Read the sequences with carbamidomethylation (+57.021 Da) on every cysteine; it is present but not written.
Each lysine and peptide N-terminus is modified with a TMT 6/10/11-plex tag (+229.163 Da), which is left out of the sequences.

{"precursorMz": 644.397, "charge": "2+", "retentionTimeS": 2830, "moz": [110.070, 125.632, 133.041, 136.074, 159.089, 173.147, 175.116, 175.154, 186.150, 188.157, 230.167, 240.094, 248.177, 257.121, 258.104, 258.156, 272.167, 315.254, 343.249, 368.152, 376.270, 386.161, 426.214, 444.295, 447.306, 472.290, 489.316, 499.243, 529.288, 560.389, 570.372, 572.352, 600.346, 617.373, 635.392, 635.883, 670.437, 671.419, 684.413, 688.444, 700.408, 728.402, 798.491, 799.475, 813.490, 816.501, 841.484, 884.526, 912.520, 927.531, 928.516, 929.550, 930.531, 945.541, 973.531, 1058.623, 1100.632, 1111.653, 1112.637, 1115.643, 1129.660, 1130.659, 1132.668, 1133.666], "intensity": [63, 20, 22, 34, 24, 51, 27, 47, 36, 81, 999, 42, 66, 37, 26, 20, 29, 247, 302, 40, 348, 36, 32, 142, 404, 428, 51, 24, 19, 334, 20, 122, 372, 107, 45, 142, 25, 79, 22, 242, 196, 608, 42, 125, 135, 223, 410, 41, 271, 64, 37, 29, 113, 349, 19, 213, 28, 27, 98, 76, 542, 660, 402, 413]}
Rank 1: LEQQLAK
Estimated confidence: 99%
Other possibilities: -
Calculated mass: 1286.7964 Da; Intensity explained: 67%; Bonds covered: 6 of 6; Stretches of unproven order: none
Peak identities: 230.167 (cleaved tag); 240.094 (int EQ-18); 257.121 (int QQ); 258.104 (int EQ); 315.254 (a1); 343.249 (b1); 368.152 (int EQQ-18); 376.270 (y1); 386.161 (int EQQ); 444.295 (a2); 447.306 (y2); 472.290 (b2); 499.243 (int EQQL); 560.389 (y3); 572.352 (a3); 600.346 (b3); 635.392 (parent-18(2+)); 635.883 (parent-17(2+)); 670.437 (y4-18); 671.419 (y4-17); 688.444 (y4); 700.408 (a4); 728.402 (b4); 799.475 (y5-17); 813.490 (a5); 816.501 (y5); 841.484 (b5); 884.526 (a6); 912.520 (b6); 927.531 (y6-18); 928.516 (y6-17); 945.541 (y6)

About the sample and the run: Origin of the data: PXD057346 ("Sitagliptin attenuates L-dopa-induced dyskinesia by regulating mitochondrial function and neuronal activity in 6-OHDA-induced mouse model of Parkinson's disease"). Sample species: Mus musculus. The sample: run type: fraction series; material: striatum; mixed conditions: vehicle + L-dopa and sitagliptin + L-dopa; fraction: fraction 01. Proteins were proteolysed with trypsin. The measurements used Orbitrap Exploris 240 as the mass spectrometer and HCD for fragmentation.